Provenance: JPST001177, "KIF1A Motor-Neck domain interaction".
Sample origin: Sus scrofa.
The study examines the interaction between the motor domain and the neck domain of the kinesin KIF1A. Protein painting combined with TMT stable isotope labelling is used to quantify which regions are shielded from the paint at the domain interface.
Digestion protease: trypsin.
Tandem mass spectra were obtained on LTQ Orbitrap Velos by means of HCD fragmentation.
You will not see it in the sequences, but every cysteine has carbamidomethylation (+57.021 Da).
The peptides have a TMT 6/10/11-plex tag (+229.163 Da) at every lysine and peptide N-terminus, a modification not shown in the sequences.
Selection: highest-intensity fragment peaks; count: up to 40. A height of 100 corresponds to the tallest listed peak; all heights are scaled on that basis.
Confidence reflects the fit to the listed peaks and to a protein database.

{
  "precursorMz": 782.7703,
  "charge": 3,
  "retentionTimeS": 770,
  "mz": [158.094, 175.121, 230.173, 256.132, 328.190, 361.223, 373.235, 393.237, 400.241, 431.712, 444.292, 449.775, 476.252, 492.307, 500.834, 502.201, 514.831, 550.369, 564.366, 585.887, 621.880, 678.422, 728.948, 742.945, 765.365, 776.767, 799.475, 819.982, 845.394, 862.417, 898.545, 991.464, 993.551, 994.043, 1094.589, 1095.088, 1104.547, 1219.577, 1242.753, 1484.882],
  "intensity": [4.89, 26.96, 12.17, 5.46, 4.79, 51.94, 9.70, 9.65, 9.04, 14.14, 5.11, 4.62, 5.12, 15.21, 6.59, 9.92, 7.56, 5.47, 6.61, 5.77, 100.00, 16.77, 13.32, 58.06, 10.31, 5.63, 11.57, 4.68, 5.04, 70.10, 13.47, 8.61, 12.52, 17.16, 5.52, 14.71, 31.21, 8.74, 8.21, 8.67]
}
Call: YVPRAVLVDLEPGTMDSVR
Reliability: almost certain
Modifications: only the fixed ones | Chemical formula: C101[13C]4H173N26[15N]O31S | Monoisotopic mass: 2345.2616 Da | Precursor error: +11.7 ppm | Backbone bonds with an ion: 13 of 18 | Neutral mass: 2345.289 Da | Order taken from the database: P3-R4, A5-L7, T14-M15, S17-V18
Ion assignments:
175.121	y1
361.223	y3
476.252	y4
765.365	y7
862.417	y8
431.712	y8^2+
991.464	y9
1104.547	y10
1219.577	y11
393.237	b1
492.307	b2
373.235	b4^2+
514.831	b7^2+
564.366	b8^2+
1242.753	b9
621.880	b9^2+
678.422	b10^2+
1484.882	b11
742.945	b11^2+
819.982	b13^2+
993.551	b16^2+
158.094	y1-NH3
845.394	y8-NH3
799.475	b5-NH3
400.241	b5-NH3^2+
898.545	b6-NH3
449.775	b6-NH3^2+
776.767	precursor-H2O^3+
256.132	internal PGT
328.190	internal LVD
502.201	internal PGTMD
230.173	whole tag